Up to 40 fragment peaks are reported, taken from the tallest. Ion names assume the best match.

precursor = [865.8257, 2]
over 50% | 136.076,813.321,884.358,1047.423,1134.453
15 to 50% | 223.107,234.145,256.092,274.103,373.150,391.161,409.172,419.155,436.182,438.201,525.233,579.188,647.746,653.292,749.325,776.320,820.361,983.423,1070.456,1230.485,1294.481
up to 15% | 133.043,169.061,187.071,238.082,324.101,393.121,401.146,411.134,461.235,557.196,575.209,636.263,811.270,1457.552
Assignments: y(2) (234.145), y(4) (438.201), y(5) (525.233), y(6) (653.292), y(7) (813.321), y(8) (884.358), y(9) (1047.423), y(10) (1134.453), y(11) (1294.481), y(11)++ (647.746), y(12) (1457.552), b(2) (187.071), b(3) (274.103), y(5)-CH4SO (461.235), y(6)-NH3 (636.263), y(7)-CH4SO (749.325), y(8)-CH4SO (820.361), y(9)-CH4SO (983.423), y(10)-CH4SO (1070.456), y(11)-CH4SO (1230.485), b(2)-H2O (169.061), b(3)-H2O (256.092), b(4)-H2O (419.155), b(5)-H2O (579.188), int YC[+57.0215] (324.101), int SYC[+57.0215]-H2O (393.121), int SYC[+57.0215] (411.134), immonium C(cam) (133.043), immonium Y (136.076)
Leading candidate: EGSYC[+57.0215]SYAC[+57.0215]QSGM[+15.9949]SK (99%)
PTMs: carbamidomethylation on C5, carbamidomethylation on C9 and oxidation on M13 | Calculated mass: 1729.6382 Da | Error: -0.8 ppm | Protein match: Secreted beta-glucosidase SUN41 (SUN41, Q59NP5) | Organism: Candida albicans

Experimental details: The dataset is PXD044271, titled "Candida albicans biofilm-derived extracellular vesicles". Organism(s): Candida albicans. Conditions of this sample: strain: SC5314; material: biofilm-derived extracellular vesicles; medium: RPMI 1640 with HEPES; time: 48 h biofilm growth. The peptides result from digestion with trypsin. Instrument of acquisition: Q Exactive HF.